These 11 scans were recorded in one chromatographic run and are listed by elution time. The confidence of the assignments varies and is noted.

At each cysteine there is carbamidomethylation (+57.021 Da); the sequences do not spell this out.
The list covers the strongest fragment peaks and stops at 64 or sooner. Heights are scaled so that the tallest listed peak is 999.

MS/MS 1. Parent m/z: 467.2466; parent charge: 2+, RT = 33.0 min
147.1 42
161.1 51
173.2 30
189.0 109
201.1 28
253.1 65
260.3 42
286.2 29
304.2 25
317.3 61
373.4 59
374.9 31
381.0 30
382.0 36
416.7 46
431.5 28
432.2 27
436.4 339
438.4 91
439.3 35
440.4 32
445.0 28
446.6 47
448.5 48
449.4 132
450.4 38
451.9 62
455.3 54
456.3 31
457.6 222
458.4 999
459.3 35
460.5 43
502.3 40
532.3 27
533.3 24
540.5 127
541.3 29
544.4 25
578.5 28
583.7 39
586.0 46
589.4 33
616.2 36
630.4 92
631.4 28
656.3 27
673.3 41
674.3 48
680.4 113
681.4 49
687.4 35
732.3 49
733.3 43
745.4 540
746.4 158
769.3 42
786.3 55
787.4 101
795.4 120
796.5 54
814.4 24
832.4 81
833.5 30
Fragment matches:
  147.1 y1
  161.1 a2
  189.0 b2
  260.3 y2
  286.2 b3-H2O
  304.2 b3
  432.2 b4
  458.4 p-H2O 2+
  502.3 y4
  630.4 y5
  631.4 y5 isotope
  656.3 b6-H2O
  674.3 b6
  745.4 y6
  746.4 y6 isotope
  769.3 b7-H2O
  787.4 b7
  814.4 y7-H2O
  832.4 y7
  833.5 y7 isotope
Call: TSDQELLK
Confidence in the match: 99%
Molecular formula: C39H68N10O16; Matched intensity: 49%; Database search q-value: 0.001

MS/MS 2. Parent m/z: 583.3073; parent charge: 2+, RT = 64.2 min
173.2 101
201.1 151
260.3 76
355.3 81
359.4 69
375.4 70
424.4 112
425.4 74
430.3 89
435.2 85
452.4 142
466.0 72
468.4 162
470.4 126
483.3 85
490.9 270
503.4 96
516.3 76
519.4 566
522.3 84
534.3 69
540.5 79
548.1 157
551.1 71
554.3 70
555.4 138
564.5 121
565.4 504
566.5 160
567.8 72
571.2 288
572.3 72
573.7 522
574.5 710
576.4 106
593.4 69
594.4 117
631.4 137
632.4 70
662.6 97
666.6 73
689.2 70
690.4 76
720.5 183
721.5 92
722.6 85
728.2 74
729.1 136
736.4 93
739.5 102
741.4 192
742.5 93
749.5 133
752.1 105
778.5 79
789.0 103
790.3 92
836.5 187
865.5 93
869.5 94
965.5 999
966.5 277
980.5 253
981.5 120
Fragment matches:
  173.2 a2
  201.1 b2
  260.3 y2
  359.4 y3
  430.3 y4
  483.3 y8 2+
  555.4 b5-H2O
  574.5 p-H2O 2+
  576.4 y5-NH3
  593.4 y5
  736.4 b6
  790.3 b7-NH3
  836.5 y7
  965.5 y8
  966.5 y8 isotope
Call: TVEDQYAVLK
Confidence in the match: 99%
Molecular formula: C52H84N12O18; Matched intensity: 32%; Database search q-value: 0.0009; From protein: AAA+ ATPase domain-containing protein (A0A8W8NSR4)

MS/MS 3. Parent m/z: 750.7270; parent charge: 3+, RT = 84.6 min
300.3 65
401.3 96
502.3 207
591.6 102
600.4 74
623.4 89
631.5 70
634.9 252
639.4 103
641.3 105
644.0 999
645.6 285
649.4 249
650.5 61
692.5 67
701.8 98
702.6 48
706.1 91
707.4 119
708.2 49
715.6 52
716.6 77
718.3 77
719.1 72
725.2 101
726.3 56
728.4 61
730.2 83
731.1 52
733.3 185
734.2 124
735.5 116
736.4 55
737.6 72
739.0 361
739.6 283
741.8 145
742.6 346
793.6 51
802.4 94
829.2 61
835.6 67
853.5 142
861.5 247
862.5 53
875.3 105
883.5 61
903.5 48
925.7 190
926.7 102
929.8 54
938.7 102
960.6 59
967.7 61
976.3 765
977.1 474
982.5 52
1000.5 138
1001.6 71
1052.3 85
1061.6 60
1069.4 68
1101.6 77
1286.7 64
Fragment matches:
  300.3 b2
  401.3 b3
  502.3 b4
  591.6 y11 2+
  733.3 b13 2+
  875.3 y16 2+
  883.5 y8
  925.7 y17 2+
  938.7 b17 2+
  976.3 y18 2+
Call: IWTTGRPQEPNSPINALPMK
Confidence in the match: 65%
Also possible: TGASKGFGFIRFLEYDSQVK, probability 5%

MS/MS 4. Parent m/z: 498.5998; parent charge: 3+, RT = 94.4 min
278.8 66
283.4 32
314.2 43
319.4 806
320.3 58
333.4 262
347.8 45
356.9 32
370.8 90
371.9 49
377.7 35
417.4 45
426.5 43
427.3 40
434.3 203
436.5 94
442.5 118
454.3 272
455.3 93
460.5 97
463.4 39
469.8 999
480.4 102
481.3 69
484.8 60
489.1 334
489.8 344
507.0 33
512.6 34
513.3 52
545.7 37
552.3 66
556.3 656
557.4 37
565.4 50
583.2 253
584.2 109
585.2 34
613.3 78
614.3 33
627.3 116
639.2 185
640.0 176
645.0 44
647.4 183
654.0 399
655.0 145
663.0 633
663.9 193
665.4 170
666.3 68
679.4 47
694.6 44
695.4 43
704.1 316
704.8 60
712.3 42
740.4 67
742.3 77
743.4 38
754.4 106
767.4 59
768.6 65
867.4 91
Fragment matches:
  370.8 y7 2+
  434.3 b7 2+
  469.8 b8 2+
  556.3 y5
  557.4 y5 isotope
  627.3 y6
  740.4 y7
  754.4 b6
  867.4 b7
Call: FMQTFVLAPQSPK
Confidence in the match: 90%
Molecular formula: C70H108N16O18S; Matched intensity: 25%; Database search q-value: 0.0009

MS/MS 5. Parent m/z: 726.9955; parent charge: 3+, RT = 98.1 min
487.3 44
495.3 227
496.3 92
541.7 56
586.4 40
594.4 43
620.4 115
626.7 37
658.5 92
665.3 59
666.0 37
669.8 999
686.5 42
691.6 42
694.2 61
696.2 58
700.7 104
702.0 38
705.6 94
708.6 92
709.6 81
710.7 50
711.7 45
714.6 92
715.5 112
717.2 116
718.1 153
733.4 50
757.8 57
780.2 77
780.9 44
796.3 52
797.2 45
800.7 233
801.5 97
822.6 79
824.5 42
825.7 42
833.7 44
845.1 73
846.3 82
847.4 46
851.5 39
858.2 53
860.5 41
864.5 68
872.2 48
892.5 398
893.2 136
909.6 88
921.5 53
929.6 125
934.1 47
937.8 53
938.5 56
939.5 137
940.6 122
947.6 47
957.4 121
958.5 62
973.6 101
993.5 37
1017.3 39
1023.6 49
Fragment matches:
  620.4 y6
  658.5 b11 2+
  665.3 b6
  733.4 y7
  846.3 y8-H2O
  864.5 y8
  909.6 b15 2+
  973.6 b17 2+
  993.5 y9
Call: TGYDVEKTEYEMLEEGASK
Confidence in the match: 99%
Molecular formula: C93H143N21O37S; Matched intensity: 12%; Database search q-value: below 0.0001

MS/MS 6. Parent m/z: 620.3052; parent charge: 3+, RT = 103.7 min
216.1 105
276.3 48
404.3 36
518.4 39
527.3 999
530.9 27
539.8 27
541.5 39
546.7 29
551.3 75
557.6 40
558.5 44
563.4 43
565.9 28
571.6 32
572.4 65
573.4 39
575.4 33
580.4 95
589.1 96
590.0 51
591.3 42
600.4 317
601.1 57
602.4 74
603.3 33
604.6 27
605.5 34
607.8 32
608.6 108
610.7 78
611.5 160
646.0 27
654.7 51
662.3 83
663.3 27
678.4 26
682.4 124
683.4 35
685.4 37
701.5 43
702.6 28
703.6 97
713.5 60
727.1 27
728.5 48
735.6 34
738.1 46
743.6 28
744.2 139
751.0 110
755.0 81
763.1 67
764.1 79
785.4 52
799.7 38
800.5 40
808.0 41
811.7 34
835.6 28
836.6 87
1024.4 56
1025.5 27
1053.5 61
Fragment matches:
  404.3 y4
  539.8 b9 2+
  551.3 y5
  580.4 b10-H2O 2+
  589.1 b10 2+
  682.4 y6
  683.4 y6 isotope
  728.5 b12 2+
  755.0 b13-H2O 2+
Call: QTKEEVFDTVMFATGR
Confidence in the match: 90%
Molecular formula: C81H127N21O27S; Matched intensity: 13%; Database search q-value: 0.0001

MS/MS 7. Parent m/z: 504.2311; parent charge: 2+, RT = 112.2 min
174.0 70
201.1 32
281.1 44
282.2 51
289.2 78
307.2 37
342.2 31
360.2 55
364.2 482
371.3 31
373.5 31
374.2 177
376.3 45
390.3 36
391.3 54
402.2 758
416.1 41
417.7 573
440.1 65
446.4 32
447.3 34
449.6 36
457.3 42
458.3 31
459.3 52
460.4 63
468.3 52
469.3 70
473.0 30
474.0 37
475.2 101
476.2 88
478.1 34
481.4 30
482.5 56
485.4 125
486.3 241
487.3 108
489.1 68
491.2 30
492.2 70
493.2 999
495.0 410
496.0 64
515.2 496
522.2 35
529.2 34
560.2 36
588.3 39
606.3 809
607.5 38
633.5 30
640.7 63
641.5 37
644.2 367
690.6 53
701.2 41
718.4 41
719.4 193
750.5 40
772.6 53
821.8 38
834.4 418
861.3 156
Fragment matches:
  174.0 b1
  307.2 y2
  364.2 y3
  374.2 a3
  402.2 b3
  417.7 y7 2+
  475.2 y4-H2O
  493.2 y4
  495.0 p-H2O 2+
  515.2 b4
  588.3 y5-H2O
  606.3 y5
  644.2 b5
  719.4 y6
  834.4 y7
  861.3 b7
Call: (ac)-MDLIEGCK
Confidence in the match: 99%
Molecular formula: C41H70N10O15S2; Matched intensity: 71%; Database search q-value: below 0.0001; From protein: DUF1772 domain-containing protein (A0A8W8HSE0)

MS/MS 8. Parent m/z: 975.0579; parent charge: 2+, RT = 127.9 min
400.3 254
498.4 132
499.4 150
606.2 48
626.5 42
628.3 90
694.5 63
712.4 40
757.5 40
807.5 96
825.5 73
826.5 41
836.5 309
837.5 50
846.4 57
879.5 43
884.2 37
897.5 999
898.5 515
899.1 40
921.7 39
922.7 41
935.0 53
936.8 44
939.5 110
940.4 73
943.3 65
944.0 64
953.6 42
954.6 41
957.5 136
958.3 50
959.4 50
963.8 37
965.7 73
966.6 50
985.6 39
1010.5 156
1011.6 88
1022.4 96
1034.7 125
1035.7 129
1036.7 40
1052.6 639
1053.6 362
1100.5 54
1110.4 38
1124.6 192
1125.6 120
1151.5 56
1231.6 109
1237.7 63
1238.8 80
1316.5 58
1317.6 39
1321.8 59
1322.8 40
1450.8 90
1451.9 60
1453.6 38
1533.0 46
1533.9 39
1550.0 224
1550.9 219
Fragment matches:
  400.3 y3
  499.4 y4
  628.3 y5
  694.5 b7-H2O
  712.4 b7
  807.5 b8-H2O
  825.5 b8
  826.5 b8 isotope
  879.5 y8-H2O
  897.5 y8
  898.5 y8 isotope
  921.7 b9-H2O
  939.5 b9
  940.4 b9 isotope
  1010.5 y9
  1011.6 y9 isotope
  1034.7 b10-H2O
  1035.7 b10-NH3
  1036.7 b10-NH3 isotope
  1052.6 b10
  1053.6 b10 isotope
  1124.6 y10
  1125.6 y10 isotope
  1237.7 y11
  1321.8 b13
  1322.8 b13 isotope
  1450.8 b14
  1451.9 b14 isotope
  1533.0 b15-NH3
  1533.9 b15-NH3 isotope
  1550.0 b15
  1550.9 b15 isotope
Call: TVLVAEVLNIPTAEVPQR
Confidence in the match: 90%
Molecular formula: C87H149N23O27; Matched intensity: 71%; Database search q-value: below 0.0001

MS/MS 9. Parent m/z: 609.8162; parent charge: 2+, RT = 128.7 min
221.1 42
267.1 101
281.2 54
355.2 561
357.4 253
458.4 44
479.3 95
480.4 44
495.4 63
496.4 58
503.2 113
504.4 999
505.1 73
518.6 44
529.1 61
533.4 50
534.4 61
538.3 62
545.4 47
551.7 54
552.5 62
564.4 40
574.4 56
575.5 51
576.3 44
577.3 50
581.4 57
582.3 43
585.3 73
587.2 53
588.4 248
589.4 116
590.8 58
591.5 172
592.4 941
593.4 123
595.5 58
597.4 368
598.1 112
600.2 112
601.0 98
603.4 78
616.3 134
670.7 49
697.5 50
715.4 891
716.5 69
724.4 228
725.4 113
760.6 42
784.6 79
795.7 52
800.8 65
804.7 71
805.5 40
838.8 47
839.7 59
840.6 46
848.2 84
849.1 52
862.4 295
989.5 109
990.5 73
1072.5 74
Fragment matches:
  357.4 y3
  503.2 b4
  504.4 y4
  545.4 y9 2+
  603.4 y5
  616.3 b5
  715.4 b6
  862.4 b7
Call: (ac)-SEDELVFPLK
Confidence in the match: 99%
Molecular formula: C56H87N11O19; Matched intensity: 33%; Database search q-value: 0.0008; From protein: Mannose-6-phosphate isomerase (A0A8W8IL54)

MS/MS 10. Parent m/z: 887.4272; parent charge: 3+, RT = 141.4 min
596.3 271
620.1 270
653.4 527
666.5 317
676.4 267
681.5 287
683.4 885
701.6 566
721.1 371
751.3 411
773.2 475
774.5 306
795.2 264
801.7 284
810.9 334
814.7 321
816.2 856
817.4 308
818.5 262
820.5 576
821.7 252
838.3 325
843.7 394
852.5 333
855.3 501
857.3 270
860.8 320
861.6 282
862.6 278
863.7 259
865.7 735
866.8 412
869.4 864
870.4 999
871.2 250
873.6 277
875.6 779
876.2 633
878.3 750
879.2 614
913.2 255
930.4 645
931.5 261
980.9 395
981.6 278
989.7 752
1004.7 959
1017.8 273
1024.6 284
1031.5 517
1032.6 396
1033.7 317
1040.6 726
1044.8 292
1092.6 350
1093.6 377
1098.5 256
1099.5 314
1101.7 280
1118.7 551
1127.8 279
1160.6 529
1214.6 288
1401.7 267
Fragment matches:
  596.3 y5
  653.4 y6
  683.4 b6
  701.6 b12 2+
  751.3 b13 2+
  810.9 y14 2+
  930.4 y8
  931.5 y8 isotope
  989.7 y17 2+
  1004.7 b17 2+
  1031.5 y9
  1032.6 y9 isotope
  1040.6 b9
  1101.7 y19-H2O 2+
  1118.7 b20 2+
  1160.6 y10
  1401.7 b12
Call: ALQQNQPFIFDVVETNYGNGYDK
Confidence in the match: 90%
Molecular formula: C120H174N30O39; Matched intensity: 32%; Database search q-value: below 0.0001; From protein: C1q domain-containing protein (A0A8W8JHM7)

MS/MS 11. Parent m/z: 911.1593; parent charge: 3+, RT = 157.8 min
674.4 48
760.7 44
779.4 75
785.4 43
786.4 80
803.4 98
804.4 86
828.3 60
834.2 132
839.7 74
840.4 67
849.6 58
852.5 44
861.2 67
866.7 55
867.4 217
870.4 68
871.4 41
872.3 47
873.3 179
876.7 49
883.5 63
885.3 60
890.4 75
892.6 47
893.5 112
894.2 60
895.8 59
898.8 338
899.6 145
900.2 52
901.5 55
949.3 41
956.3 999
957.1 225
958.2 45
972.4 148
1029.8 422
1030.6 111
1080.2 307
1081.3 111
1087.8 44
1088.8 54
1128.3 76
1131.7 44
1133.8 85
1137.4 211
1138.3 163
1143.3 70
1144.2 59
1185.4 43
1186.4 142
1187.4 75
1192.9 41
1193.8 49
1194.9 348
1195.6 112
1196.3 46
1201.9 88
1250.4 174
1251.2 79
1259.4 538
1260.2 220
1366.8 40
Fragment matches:
  674.4 b6
  803.4 b7-H2O
  898.8 y8
  956.3 y17 2+
  1029.8 y18 2+
  1080.2 y19 2+
  1137.4 y20 2+
  1186.4 b21-H2O 2+ or y21-NH3 2+
  1194.9 y21 2+
  1250.4 b22-H2O 2+ or y22-H2O 2+
  1259.4 y22 2+ or b22 2+
Call: TLEDNTFPQVFNIVNTVKQSLKVP
Confidence in the match: 90%
Molecular formula: C124H199N31O38; Matched intensity: 46%; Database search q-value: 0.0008

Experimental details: The specimen is from Magallana gigas. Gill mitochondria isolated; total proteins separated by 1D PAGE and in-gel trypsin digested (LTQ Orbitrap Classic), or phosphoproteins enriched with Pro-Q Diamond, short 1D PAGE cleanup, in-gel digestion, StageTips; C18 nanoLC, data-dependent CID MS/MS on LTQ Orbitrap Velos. Sample conditions: material: gill mitochondria; extract: phosphoprotein-enriched mitochondrial proteins. Proteins were cut into peptides with trypsin. Frag. method: CID. Expect fragment mass errors of up to 0.5 m/z.